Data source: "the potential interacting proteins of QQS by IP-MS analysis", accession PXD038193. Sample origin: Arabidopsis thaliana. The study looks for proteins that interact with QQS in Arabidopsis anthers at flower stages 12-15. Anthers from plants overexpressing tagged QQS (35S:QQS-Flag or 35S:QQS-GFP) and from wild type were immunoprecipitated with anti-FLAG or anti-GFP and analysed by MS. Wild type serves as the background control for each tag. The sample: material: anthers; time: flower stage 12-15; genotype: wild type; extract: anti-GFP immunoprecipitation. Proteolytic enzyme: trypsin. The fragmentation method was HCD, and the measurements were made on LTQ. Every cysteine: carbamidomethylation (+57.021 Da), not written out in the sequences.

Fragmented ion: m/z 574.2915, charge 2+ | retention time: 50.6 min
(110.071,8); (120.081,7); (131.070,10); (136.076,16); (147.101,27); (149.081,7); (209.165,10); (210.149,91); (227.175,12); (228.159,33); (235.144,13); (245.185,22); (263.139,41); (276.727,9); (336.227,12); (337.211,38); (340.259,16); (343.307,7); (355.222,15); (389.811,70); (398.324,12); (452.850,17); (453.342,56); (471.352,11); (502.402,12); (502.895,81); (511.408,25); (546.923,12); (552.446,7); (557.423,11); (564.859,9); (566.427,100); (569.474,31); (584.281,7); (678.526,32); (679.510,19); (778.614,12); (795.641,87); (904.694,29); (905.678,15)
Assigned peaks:
  263.139 y_2 +PF
  584.281 b_5
  110.071 immonium H
  120.081 immonium F
Best match: HIDFALTSPF (0.40); or none of these (0.60)